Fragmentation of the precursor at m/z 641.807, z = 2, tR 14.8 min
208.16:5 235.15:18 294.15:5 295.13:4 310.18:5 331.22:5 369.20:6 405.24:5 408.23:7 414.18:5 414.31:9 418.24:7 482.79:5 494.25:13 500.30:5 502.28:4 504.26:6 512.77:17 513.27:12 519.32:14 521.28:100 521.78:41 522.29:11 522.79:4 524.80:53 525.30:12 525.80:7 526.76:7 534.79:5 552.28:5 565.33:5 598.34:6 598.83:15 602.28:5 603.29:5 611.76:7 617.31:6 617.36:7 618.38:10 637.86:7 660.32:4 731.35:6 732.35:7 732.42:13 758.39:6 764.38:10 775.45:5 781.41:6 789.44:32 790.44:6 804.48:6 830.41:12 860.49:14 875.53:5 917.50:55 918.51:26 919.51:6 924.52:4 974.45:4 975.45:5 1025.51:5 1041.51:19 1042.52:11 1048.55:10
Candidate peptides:
- SFMGAGNVDISGK: 0.99
Modified residues: none; Bonds covered: 8 of 12; Cleavage: one end was not made by the enzyme
Ion assignments:
- y5, 519.32
- y6, 618.38
- y7, 732.42
- y8, 789.44
- y9, 860.49
- y10, 917.50
- y11, 1048.55
- y11++, 524.80
- y12++, 598.34
- b2, 235.15
- b5, 494.25
- b8, 764.38
- y5-NH3, 502.28
- b4-H2O, 405.24
- b10-H2O, 974.45
- b10-NH3, 975.45
- y8 M+1, 790.44
- y10 M+1, 918.51

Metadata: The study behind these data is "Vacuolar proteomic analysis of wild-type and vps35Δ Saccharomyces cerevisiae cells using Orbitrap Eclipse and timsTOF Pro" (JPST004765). The biological material was derived from Saccharomyces cerevisiae. Experimental condition: strain: BY4741; material: isolated vacuoles; genotype: vps35 deletion; time: stationary phase. Protease: trypsin. The fragment scans are low resolution (about ±0.5 m/z).